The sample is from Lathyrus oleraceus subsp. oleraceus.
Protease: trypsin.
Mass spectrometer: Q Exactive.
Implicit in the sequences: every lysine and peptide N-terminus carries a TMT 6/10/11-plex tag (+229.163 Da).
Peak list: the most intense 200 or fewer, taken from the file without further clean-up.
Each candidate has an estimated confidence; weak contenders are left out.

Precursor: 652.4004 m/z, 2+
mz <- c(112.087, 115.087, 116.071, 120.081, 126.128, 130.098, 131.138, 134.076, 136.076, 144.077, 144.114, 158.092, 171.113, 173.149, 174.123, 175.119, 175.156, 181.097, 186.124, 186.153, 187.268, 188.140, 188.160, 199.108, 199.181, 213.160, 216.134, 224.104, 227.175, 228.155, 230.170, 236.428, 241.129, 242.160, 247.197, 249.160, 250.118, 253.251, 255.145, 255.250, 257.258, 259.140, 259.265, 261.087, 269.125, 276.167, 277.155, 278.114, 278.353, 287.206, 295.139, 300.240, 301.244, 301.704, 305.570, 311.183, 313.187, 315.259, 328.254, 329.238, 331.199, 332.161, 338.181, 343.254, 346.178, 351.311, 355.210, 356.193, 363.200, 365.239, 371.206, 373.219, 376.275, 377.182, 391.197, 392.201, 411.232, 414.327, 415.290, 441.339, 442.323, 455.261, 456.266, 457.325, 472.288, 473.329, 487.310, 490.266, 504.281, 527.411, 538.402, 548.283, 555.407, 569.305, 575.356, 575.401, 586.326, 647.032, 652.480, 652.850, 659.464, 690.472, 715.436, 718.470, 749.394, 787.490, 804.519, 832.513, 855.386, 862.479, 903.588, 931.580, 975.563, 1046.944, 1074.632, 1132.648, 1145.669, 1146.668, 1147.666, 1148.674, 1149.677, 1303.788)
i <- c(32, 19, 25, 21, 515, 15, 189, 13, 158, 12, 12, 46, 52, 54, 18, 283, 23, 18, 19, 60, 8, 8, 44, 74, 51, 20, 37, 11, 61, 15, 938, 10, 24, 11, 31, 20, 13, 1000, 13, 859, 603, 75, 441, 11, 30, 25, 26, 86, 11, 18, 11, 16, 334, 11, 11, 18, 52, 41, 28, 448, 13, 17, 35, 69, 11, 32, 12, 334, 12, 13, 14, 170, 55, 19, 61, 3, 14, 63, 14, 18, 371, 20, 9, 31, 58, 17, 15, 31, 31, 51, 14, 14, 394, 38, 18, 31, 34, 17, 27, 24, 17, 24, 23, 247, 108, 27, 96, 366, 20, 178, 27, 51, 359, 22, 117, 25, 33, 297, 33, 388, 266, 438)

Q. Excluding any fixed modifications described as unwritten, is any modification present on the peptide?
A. No modifications to list.

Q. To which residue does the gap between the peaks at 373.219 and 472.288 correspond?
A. The spacing comes out at 99.069. That corresponds to valine (V), residue mass 99.068.

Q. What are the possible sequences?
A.
* VIIYNVPTR (99%)

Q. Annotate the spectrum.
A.
mz,ion
230.170,cleaved tag
126.128,tag reporter
329.238,b1
1303.788,precursor
555.407,b3
442.323,b2
832.513,b5
975.563,y8
356.193,y3-NH3
301.244,a1
175.119,y1
718.470,b4
131.138,tag reporter
862.479,y7
373.219,y3
136.076,Y immonium
749.394,y6
804.519,a5
259.140,y2-NH3
414.327,a2
391.197,int IYN
472.288,y4
527.411,a3
931.580,b6
158.092,y1-NH3
569.305,y5-NH3
586.326,y5
112.087,R-NH3 immonium
504.281,int IIYN
490.266,int IYNV
903.588,a6
276.167,y2
690.472,a4
455.261,y4-NH3
377.182,int YNV
355.210,y3-H2O
456.266,y4-NH3 isotope
392.201,int IYN isotope

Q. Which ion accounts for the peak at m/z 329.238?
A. m/z 329.238 = b1; the first residue (V), charge 1+.

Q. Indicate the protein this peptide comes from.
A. 4-hydroxy-tetrahydrodipicolinate synthase (KIW84_044989, A0A9D4XHV2, Pisum sativum), residues 237 to 245.

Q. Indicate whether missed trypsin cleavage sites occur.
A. No.